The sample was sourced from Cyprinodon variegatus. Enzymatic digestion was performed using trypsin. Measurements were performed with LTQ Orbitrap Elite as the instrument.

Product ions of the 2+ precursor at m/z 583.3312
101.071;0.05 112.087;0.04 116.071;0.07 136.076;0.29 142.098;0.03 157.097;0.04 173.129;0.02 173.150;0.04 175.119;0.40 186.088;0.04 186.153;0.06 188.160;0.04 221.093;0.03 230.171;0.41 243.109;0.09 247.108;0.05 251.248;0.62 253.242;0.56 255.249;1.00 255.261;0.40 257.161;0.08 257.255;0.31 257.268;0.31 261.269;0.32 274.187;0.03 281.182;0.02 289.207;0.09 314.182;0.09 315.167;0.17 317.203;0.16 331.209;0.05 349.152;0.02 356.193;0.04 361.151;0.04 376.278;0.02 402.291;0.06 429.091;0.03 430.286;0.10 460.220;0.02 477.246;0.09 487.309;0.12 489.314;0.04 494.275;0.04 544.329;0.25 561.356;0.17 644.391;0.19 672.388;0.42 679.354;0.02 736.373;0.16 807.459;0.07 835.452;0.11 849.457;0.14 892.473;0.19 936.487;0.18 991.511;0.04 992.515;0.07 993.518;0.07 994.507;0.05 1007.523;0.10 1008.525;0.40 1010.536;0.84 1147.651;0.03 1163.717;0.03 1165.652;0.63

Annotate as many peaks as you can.
175.12,y1 +R
274.19,y2 +V
331.21,y3 +G
494.28,y4 +Y
679.35,y6 +GQ
736.37,y7 +G
849.46,y8 +L
317.20,b1 +(tmt)-S
430.29,b2 +L
487.31,b3 +G
544.33,b4 +G
672.39,b5 +Q
835.45,b6 +Y
892.47,b7 +G
257.16,y2-NH3
314.18,y3-NH3
477.25,y4-NH3
289.21,a1
402.29,a2
644.39,a5
807.46,a6
1165.65,precursor
243.11,internal GGQ
349.15,internal GQY
356.19,internal LGGQ
101.07,immonium Q
112.09,immonium R-NH3
136.08,immonium Y
230.17,tag ion

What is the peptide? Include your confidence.
(tmt)-SLGGQYGVR
How sure: 99%

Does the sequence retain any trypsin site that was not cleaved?
The peptide contains none.

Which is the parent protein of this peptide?
Protein disulfide-isomerase A6 (A0A3Q2C8E9), residues 88 to 96.

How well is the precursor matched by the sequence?
m/z (calc) = 583.3300; error = +2.1 ppm.